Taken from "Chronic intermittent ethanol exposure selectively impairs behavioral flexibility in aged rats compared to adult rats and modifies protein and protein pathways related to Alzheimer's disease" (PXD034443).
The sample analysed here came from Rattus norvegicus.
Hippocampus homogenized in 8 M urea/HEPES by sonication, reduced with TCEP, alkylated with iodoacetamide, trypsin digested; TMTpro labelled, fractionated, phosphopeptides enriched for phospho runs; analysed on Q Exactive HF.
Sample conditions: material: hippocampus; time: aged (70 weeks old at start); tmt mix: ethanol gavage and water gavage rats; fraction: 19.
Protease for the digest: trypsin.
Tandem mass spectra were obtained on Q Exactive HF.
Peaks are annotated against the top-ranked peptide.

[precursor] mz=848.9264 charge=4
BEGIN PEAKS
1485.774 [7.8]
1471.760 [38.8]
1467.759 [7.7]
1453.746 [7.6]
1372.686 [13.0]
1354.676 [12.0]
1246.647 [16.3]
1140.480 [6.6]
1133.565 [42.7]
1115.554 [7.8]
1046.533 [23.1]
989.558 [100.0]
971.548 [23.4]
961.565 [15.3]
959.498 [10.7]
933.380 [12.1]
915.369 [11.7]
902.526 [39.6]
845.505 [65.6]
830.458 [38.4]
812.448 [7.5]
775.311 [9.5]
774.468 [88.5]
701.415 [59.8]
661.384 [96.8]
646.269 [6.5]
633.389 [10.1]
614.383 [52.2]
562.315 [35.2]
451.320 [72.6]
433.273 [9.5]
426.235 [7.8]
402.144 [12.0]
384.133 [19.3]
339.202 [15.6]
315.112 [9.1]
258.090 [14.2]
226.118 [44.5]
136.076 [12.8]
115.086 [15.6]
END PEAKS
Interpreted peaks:
y1	451.320
y2	614.383
y3	701.415
y4	830.458
y5	959.498
y6	1046.533
y7	1133.565
y10	1471.760
b1	433.273
b2	562.315
b3	661.384
b4	774.468
b5	845.505
b6	902.526
b7	989.558
b9	1246.647
y4-H2O	812.448
y7-H2O	1115.554
y10-H2O	1453.746
b7-H2O	971.548
b11-H2O	1372.686
b12-H2O	1485.774
a3	633.389
a7	961.565
internal PQ	226.118
internal PC(cam)	258.090
internal PC(cam)G	315.112
internal PQI	339.202
internal GSPC(cam)	402.144
internal PQIS	426.235
internal PC(cam)GSLM	646.269
imm(Y)	136.076
Peptide: (tmtpro)-QEVIAGSPC(cam)GSLMEGTPQISSEESYK(tmtpro)
P(correct): 99%
Chemical formula: C132[13C]14H236N32[15N]4O51S2 | Calculated monoisotopic mass: 3391.6773 Da | Explained intensity: 91% | Backbone bonds with an ion: 16 of 25 | Neutral mass: 3391.676 Da